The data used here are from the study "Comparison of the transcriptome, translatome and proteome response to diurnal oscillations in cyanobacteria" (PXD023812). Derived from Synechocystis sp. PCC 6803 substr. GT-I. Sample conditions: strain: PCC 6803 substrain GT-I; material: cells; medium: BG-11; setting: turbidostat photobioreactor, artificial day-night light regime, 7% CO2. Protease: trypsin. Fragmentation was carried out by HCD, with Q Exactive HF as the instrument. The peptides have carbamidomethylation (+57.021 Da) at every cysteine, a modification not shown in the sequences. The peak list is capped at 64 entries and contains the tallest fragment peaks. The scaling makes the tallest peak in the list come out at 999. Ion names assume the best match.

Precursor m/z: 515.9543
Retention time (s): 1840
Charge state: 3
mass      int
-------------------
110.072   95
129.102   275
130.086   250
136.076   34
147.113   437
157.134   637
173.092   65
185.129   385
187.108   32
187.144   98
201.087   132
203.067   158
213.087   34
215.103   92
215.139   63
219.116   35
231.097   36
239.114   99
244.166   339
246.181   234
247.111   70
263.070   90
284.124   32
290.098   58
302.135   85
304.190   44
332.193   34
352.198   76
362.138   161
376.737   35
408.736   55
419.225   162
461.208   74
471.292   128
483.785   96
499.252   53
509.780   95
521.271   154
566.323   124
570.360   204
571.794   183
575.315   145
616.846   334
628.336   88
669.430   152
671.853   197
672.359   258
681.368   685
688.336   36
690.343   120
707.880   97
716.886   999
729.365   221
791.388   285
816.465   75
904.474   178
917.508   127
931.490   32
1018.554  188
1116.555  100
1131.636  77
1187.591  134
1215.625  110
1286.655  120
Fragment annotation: 147.113 = y(1) +K, 246.181 = y(2) +V, 917.508 = y(8), 1018.554 = y(9) +T, 509.780 = y(9)++, 1131.636 = y(10) +L, 566.323 = y(10)++, 616.846 = y(11)++ +T, 681.368 = y(12)++ +E, 716.886 = y(13)++ +A, 185.129 = b(2) +IA, 1187.591 = b(11), 129.102 = y(1)-H2O, 130.086 = y(1)-NH3, 672.359 = y(12)-H2O++, 707.880 = y(13)-H2O++, 157.134 = a(2), 173.092 = internal AE-CO, 187.144 = internal TL-CO, 201.087 = internal AE, 213.087 = internal ET-H2O, 215.139 = internal TL, 231.097 = internal ET, 284.124 = internal AET-H2O, 302.135 = internal AET
What it could be: {"IAETLTGS(fo)RETIVK": 0.50, "IAETLTGSRET(fo)IVK": 0.35}
Protein: Allophycocyanin alpha chain (apcA, Q01951)
Residues: 39-52
Species: Synechocystis sp.
Neutral mass: 1544.841 Da